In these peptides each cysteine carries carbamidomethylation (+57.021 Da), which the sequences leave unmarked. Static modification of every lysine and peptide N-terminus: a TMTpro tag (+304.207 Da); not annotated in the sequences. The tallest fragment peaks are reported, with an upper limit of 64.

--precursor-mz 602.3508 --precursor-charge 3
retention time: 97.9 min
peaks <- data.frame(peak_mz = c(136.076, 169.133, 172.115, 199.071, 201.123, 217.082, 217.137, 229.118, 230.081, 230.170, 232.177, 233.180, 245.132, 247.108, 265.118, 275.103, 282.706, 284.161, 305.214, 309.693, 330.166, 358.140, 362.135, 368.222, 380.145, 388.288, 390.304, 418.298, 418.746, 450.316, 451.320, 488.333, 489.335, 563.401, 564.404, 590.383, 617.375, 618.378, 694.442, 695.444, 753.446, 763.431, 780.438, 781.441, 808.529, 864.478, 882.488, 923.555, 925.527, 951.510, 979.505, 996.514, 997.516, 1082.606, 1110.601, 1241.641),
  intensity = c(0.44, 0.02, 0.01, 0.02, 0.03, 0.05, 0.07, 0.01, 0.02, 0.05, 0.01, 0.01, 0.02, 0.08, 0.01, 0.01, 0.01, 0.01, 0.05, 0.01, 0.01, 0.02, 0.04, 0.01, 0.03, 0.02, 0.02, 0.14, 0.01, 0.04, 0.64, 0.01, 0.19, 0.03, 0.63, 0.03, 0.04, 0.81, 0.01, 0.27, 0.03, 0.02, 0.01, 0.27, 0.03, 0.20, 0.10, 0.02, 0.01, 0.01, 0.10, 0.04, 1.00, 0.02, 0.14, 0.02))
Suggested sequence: LAEYTDLMLK - secure, 99%
Precursor error: +0.2 ppm
Bonds covered: 9 of 9
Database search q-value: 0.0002
From protein: Calbindin (Calb1, P07171)
Position in protein: 143-152
Species: Rattus norvegicus
Identified fragments: imm. Y at 136.076, TD-H2O internal at 199.071, DL-CO internal at 201.123, TD internal at 217.082, LM-CO internal at 217.137, DL internal at 229.118, LM internal at 245.132, YT-H2O internal at 247.108, YT internal at 265.118, y2++ at 282.706, intact tag at 305.214, TDL internal at 330.166, YTD-H2O internal at 362.135, YTD internal at 380.145, a1 at 390.304, b1 at 418.298, y1 at 451.320, b2 at 489.335, y2 at 564.404, a3 at 590.383, b3 at 618.378, y3 at 695.444, a4 at 753.446, b4-H2O at 763.431, b4 at 781.441, y4 at 808.529, b5-H2O at 864.478, b5 at 882.488, y5 at 923.555, b6-H2O at 979.505, b6 at 997.516, a7 at 1082.606, b7 at 1110.601, b8 at 1241.641

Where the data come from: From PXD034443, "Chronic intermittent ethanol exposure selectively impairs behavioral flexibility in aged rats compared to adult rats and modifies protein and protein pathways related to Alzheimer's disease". The sample was prepared from Rattus norvegicus. Proteolytic enzyme: trypsin. Recorded on Q Exactive HF.